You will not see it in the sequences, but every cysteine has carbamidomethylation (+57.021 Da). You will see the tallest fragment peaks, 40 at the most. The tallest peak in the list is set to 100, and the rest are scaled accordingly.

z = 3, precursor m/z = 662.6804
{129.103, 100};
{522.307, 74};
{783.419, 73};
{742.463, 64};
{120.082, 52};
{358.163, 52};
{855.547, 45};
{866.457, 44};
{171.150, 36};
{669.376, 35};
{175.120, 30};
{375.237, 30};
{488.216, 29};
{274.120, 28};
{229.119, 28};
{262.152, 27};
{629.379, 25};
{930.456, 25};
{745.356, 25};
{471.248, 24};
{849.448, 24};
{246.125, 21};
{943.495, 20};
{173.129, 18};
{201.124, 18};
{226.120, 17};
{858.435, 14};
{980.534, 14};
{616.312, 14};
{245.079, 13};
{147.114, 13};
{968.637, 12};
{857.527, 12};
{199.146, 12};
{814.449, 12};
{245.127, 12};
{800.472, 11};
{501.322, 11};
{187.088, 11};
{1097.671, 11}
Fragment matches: 175.120: y1 +R, 262.152: y2 +S, 375.237: y3 +L, 522.307: y4 +F, 669.376: y5 +F, 783.419: y6 +N, 930.456: y7 +M(+15.99), 199.146: b2 +VV, 814.449: b8, 943.495: b9 +E, 245.127: y2-NH3, 866.457: y7-CH4SO, 171.150: a2, 226.120: int(PGA), 358.163: int(DEL), 488.216: int(PGAFD), 120.082: immonium F
First choice: VVKPGAFDELM(+15.99)NFFLSR 99%
Formula: C92H140N22O25S | Theoretical neutral mass: 1985.0081 Da | Intensity explained: 51% | Bond coverage: 10 of 16 | Neutral mass: 1985.019 Da

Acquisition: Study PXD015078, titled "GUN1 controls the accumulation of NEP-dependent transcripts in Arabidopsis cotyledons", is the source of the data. This one is from Arabidopsis thaliana. For digestion, trypsin was used. Which instrument? Q Exactive.